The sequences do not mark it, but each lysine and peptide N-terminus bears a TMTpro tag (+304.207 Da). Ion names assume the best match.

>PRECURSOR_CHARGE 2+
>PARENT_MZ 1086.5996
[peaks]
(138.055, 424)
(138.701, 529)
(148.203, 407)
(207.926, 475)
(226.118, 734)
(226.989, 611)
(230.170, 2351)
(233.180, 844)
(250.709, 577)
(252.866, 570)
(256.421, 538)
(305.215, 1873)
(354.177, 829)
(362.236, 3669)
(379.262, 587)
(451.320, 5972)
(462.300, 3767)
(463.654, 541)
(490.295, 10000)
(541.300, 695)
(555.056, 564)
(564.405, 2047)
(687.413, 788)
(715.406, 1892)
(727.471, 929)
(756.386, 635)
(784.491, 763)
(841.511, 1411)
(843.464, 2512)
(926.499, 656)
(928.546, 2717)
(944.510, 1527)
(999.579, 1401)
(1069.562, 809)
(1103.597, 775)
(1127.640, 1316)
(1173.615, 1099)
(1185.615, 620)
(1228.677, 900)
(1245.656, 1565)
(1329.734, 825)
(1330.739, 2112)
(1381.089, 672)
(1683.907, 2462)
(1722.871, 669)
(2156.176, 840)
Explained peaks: 451.320 y1 | 564.405 y2 | 727.471 y3 | 784.491 y4 | 841.511 y5 | 928.546 y6 | 999.579 y7 | 1127.640 y9 | 1228.677 y10 | 1329.734 y11 | 362.236 b1 | 490.295 b2 | 715.406 b4 | 843.464 b5 | 944.510 b6 | 1173.615 b9 | 926.499 b6-H2O | 462.300 a2 | 687.413 a4 | 226.118 int(QP) | 354.177 int(QPQ) | 305.215 cleaved tag
Ranked matches: {"GQPQQTTGAASGGYIK": "very strong, 99%"}
Mods: only the fixed ones; Mass error: +0.7 ppm; Backbone bonds with an ion: 13 of 15; Observed mass: 2171.185 Da; Specificity: one end was not made by the enzyme; Order taken from the database: P3-Q4, G8-A9

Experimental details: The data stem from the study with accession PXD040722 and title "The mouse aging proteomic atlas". The sample was taken from Mus musculus. Experimental condition: strain: C57BL/6J; genotype: wild type; mixed in run: ages 6, 15, 24 and 30 months. Enzyme: trypsin. Spectra were acquired on Orbitrap Fusion Lumos.